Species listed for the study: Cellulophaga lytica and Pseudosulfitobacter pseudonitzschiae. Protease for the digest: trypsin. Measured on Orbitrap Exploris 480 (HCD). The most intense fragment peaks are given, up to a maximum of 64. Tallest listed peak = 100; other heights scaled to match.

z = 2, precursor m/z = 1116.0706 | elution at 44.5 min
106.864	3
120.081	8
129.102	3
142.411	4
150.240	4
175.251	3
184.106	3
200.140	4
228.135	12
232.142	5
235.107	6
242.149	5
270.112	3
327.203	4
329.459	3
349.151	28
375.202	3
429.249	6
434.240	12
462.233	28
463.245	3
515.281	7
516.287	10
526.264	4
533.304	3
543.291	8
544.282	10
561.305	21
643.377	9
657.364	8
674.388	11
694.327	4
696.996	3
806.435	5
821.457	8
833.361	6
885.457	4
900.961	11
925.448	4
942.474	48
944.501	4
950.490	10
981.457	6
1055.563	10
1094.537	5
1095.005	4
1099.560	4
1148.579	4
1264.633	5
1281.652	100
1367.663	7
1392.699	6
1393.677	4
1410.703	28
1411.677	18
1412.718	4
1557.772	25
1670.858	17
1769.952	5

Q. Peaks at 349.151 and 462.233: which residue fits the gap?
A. Here the gap is 113.082, a match for leucine or isoleucine (L/I) with its residue mass of 113.084.

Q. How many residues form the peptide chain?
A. 20 residues long.

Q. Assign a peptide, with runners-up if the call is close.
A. SFNIVLFEPEIPNNTGNIGR (0.90)

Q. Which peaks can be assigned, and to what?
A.
immonium F	120.081
internal NI-CO	200.140
internal NI	228.135
y2+	232.142
b2+	235.107
internal NIV	327.203
b3+	349.151
internal FNI	375.202
a4+	434.240
b4+	462.233
y5+	516.287
b5-H2O+	543.291
b5-NH3+	544.282
b5+	561.305
b6-NH3+	657.364
b6+	674.388
b7+	821.457
y16++	885.457
y9-NH3+	925.448
y9+	942.474
b8+	950.490
y10+	1055.563
y12-NH3+	1264.633
y12+	1281.652
y13-H2O+	1392.699
y13-NH3+	1393.677
y13+	1410.703
y14+	1557.772
y15+	1670.858
y16+	1769.952

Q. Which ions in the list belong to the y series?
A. y2, y5, y9, y10, y12, y13, y14, y15 and y16.

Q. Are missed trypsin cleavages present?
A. No missed sites.

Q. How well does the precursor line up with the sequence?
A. Expected m/z 1116.0764; deviation -5.2 ppm.

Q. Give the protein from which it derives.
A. Putative tRNA (cytidine(34)-2'-O)-methyltransferase (Celly_0868, F0RD13, Cellulophaga lytica), residues 2 to 21.